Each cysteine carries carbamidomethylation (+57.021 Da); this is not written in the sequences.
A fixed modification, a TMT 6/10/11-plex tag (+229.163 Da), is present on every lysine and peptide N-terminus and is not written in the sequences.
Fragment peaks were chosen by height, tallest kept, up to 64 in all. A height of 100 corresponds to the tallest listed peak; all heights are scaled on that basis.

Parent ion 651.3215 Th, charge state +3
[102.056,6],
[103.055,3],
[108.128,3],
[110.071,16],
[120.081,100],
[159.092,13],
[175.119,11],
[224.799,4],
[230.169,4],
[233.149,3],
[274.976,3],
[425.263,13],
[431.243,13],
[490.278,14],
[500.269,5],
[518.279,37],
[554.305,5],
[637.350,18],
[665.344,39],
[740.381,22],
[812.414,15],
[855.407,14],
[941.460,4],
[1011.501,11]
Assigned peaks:
imm. E 102.056
imm. H 110.071
imm. F 120.081
imm. W 159.092
y1 175.119
whole tag 230.169
y3 425.263
b2 431.243
a3 490.278
b3-18 500.269
b3 518.279
y4 554.305
a4 637.350
b4 665.344
y5 740.381
b5 812.414
y6 855.407
b6 941.460
y8 1011.501
Best hit: SNSFFEGVDWEHIR (0.99)
Modifications: only the fixed ones
Precursor mass error: -0.0 ppm
Bonds covered: 10 of 13
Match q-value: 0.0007
Protein: Serine/threonine-protein kinase 38 (STK38, Q15208)
Protein positions: 378-391
Organism: Homo sapiens

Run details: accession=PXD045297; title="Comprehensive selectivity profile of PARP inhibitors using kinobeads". The sample was sourced from Homo sapiens. Protein digestion was performed with trypsin.